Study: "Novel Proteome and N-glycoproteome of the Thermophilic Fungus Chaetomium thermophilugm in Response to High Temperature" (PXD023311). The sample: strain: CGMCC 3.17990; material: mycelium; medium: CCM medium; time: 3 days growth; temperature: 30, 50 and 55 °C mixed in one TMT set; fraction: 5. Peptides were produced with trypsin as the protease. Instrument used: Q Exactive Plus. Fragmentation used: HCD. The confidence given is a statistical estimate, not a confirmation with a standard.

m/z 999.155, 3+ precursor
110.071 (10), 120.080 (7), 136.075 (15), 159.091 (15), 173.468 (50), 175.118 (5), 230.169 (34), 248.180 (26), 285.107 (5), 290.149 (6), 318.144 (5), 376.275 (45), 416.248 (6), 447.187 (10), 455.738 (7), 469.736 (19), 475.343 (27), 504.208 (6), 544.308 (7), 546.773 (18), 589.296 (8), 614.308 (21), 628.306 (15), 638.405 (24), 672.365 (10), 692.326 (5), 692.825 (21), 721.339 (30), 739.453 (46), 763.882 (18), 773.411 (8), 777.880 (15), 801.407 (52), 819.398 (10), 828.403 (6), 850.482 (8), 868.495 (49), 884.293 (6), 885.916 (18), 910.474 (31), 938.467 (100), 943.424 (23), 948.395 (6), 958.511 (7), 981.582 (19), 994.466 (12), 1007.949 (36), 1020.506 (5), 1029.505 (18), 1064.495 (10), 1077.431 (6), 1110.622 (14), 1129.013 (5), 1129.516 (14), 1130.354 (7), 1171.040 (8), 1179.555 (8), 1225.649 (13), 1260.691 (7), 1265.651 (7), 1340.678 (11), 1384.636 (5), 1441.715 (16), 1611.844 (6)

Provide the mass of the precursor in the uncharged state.
The neutral mass is 2994.443 Da, from (m/z − 1.00728) × 3.

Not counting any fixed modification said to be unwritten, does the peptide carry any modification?
Yes - a TMT 6/10/11-plex tag on the N-terminus and a TMT 6/10/11-plex tag on K21.

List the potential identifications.
(tmt)-WQQEHPGYEGLTDDEIETYVK(tmt)
Match probability: 0.99
Other candidates: n/a

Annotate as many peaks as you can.
immonium H = 110.071 | immonium Y = 136.075 | immonium W = 159.091 | tag ion = 230.169 | internal-PGY = 318.144 | y1 = 376.275 | b1 = 416.248 | internal-PGYE = 447.187 | b5(2+) = 469.736 | y2 = 475.343 | internal-PGYEG = 504.208 | b2 = 544.308 | b7(2+) = 546.773 | b8(2+) = 628.306 | y3 = 638.405 | b3 = 672.365 | b9(2+) = 692.825 | b10(2+) = 721.339 | y4 = 739.453 | a4 = 773.411 | b11(2+) = 777.880 | b4 = 801.407 | b12-H2O(2+) = 819.398 | b12(2+) = 828.403 | y5-H2O = 850.482 | y5 = 868.495 | b13(2+) = 885.916 | a5 = 910.474 | b5 = 938.467 | b14(2+) = 943.424 | y6 = 981.582 | b15(2+) = 1007.949 | y16-H2O(2+) = 1020.506 | y16(2+) = 1029.505 | b16(2+) = 1064.495 | y7 = 1110.622 | b17(2+) = 1129.013 | y8 = 1225.649 | y9 = 1340.678 | b9 = 1384.636 | y10 = 1441.715

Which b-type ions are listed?
b1, b2, b3, b4, b5, b7, b8, b9, b10, b11, b12, b13, b14, b15, b16 and b17.

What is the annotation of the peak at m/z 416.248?
The annotation at m/z 416.248 is b1, which stands for the first residue (W), charge 1+.

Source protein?
RING-type E3 ubiquitin transferase (CTHT_0065750, G0SGB7, Chaetomium thermophilum), residues 867 to 887.

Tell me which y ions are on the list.
y1, y2, y3, y4, y5, y6, y7, y8, y9, y10 and y16.